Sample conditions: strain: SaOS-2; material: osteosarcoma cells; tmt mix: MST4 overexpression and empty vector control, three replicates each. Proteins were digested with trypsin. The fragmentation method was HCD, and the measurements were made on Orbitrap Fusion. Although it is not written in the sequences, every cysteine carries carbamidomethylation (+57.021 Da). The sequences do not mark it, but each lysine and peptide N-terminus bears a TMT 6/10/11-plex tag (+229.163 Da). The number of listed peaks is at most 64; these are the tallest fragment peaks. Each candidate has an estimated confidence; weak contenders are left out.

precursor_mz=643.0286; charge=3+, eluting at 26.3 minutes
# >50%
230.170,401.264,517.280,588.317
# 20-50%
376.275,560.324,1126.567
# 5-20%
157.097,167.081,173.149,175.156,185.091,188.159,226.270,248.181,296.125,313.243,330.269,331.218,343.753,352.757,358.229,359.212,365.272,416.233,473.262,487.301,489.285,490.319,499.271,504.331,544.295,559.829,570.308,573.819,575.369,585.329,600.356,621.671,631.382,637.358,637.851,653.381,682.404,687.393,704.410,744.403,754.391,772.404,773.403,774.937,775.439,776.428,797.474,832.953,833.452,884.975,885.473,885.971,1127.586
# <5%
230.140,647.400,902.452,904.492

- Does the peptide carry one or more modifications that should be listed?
  Yes. Modification entry: deamidation on N3.

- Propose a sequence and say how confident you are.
  VKN(deam)SEEQYNK (99%)

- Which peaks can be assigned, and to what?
  376.275 is y1, 490.319 is y2, 653.381 is y3, 1126.567 is y7, 343.753 is b2++, 401.264 is b3++, 573.819 is b6++, 637.851 is b7++, 637.358 is p-NH3+++, 560.324 is internal KN(deam)S, 230.170 is tag ion

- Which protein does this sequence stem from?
  Exosome RNA helicase MTR4 (MTREX, P42285), residues 605 to 614.

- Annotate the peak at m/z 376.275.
  The peak at m/z 376.275 comes from y1, that is, the last residue (K), charge 1+.

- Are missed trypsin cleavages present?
  Yes, 1; the enzyme did not cut after K2.

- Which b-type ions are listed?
  b2, b3, b6 and b7.